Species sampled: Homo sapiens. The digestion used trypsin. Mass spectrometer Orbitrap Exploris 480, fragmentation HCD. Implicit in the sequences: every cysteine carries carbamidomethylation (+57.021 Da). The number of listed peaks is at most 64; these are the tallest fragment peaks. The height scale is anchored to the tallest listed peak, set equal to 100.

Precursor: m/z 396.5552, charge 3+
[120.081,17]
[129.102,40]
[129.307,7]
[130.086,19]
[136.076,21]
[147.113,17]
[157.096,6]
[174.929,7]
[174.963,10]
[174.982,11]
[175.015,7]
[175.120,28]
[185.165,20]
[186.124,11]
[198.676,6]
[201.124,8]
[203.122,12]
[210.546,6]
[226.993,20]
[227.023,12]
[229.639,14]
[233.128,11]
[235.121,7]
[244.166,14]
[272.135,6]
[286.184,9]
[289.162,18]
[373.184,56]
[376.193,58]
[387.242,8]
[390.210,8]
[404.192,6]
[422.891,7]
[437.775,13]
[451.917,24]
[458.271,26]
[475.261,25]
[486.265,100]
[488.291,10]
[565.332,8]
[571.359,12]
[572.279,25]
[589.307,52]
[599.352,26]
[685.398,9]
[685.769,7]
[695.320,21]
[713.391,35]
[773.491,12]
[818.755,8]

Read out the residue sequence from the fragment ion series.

The precursor appears at m/z 396.5552 with charge 3+; its neutral mass is 1186.644 Da.

y series read C-terminus first; origin at water plus a proton (19.018):
y1 175.120: +156.102 = R
y2 289.162: +114.042 = N
y3 376.193: +87.031 = S
y4 475.261: +99.068 = V
y5 589.307: +114.046 = N
From: last y ion; to: whole peptide (MH+); difference: 598.34 = an unresolved gap

The b ions, taken from the N-terminus, build up from a proton (1.007):
b ion 373.184: +372.177 = a mass that would fit W + W
b ion 486.265: +113.081 = L/I
b ion 599.352: +113.087 = L/I
b ion 713.391: +114.039 = N

Partial sequence: {372.177}LLNVSNR. Read L as L or I.

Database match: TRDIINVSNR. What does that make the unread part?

The gap of 372.177 is TRD, calculated 372.176.
Peptide mass: 1186.642 Da (calculated).

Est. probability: 99%
Interpreted peaks:
  175.120 y1
  289.162 y2
  376.193 y3
  475.261 y4
  589.307 y5
  373.184 b3
  486.265 b4
  599.352 b5
  713.391 b6
  272.135 y2-NH3
  572.279 y5-NH3
  235.121 b4-NH3 2+
  458.271 a4
  571.359 a5
  685.398 a6